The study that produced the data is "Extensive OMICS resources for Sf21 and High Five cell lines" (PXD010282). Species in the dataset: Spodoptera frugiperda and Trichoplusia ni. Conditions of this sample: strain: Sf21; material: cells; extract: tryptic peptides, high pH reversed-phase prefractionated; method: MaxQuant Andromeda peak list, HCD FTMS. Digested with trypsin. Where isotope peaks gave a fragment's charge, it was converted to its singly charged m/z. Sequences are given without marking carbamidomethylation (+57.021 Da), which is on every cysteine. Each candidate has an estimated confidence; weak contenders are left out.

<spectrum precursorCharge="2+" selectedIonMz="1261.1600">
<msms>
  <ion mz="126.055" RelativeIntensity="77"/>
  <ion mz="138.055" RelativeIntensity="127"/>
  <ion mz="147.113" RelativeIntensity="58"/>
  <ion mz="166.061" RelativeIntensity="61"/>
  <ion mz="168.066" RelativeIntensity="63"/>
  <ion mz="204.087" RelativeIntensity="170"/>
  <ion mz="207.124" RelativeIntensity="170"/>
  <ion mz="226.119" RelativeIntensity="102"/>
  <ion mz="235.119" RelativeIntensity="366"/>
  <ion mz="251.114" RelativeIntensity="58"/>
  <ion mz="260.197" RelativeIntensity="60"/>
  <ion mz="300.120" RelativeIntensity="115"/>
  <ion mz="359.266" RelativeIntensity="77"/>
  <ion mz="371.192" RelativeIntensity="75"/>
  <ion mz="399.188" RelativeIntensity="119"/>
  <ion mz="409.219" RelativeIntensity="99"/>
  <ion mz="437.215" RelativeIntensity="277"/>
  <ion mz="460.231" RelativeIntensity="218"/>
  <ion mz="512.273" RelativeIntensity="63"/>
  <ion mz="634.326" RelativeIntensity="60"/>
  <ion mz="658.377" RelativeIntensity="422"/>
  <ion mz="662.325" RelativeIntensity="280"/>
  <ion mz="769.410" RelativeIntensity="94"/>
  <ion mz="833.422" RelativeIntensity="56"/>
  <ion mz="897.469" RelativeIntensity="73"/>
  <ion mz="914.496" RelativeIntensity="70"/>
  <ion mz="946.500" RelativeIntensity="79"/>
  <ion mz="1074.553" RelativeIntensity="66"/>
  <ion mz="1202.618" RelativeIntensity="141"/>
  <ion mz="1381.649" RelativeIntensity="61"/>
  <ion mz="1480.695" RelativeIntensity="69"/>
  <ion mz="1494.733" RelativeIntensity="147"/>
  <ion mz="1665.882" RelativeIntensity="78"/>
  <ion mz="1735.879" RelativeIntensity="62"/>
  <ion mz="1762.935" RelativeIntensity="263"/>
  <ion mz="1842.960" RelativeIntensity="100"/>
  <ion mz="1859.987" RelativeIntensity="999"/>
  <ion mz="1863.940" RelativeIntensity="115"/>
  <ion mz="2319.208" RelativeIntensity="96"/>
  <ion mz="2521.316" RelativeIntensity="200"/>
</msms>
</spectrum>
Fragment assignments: 147.113 is y1 +K, 260.197 is y2 +L, 359.266 is y3 +V, 658.377 is y6 +PSD, 914.496 is y8 +QQ, 1665.882 is y15, 1762.935 is y16 +P, 1859.987 is y17 +P, 2319.208 is y21, 437.215 is b4, 662.325 is b6 +PQ, 1381.649 is b13, 1494.733 is b14 +L, 1735.879 is b16 +IQ, 1863.940 is b17 +Q, 769.410 is y7-NH3, 897.469 is y8-NH3, 1842.960 is y17-NH3, 409.219 is a4, 2521.316 is precursor, 207.124 is internal-PH-CO, 226.119 is internal-PQ, 235.119 is internal-PH, 300.120 is internal-PSD, 399.188 is internal-PSDV, 460.231 is internal-PHPQ, 512.273 is internal-PSDVL
Putative peptide: TTPHPQPPPNEANLIQQPSDVLK
Conf.: 99%
Calculated monoisotopic mass: 2520.2973 Da; Precursor mass error: +3.2 ppm; Intensity explained: 81%; Bond coverage: 13 of 22; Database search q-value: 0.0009; Source protein: RNA transcription, translation and transport factor protein (LOC118263696, A0A2H1WSE1); Organism: Spodoptera frugiperda; Residues the ladder does not order: P3-H4, P5-Q6, P9-N13, P18-D20